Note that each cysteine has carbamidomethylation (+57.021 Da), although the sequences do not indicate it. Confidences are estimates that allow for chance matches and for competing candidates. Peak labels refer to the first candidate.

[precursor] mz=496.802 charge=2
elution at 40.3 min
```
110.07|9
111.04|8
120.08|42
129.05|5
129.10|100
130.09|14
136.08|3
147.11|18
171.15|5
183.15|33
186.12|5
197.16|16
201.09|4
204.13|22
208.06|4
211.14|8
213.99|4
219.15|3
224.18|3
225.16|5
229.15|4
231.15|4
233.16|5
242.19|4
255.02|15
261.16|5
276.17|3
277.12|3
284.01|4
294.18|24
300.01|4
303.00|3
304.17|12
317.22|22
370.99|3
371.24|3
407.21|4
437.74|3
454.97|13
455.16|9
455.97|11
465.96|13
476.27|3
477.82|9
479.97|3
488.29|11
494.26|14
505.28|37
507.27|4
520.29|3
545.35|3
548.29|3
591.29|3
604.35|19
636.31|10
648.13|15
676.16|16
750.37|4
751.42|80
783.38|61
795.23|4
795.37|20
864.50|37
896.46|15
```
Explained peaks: 120.08 (imm. F); 129.10 (y1-H2O); 130.09 (y1-NH3); 147.11 (y1); 186.12 (y2-H2O); 204.13 (y2); 224.18 (b2-H2O); 225.16 (b2-NH3); 242.19 (b2); 304.17 (FVG internal); 317.22 (y3); 371.24 (b3-H2O); 488.29 (precursor-NH3++); 505.28 (y5); 604.35 (y6); 751.42 (y7); 864.50 (y8)
Proposed peptide: KLFVGMLGK
Confidence: 0.99
Not ruled out: nothing close
Modified residues: none; Chemical formula: C47H81N11O10S; Monoisotopic mass: 991.5889 Da

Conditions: Material from Homo sapiens was analysed. Enzyme used for proteolysis: trypsin. Peptides were fragmented with HCD.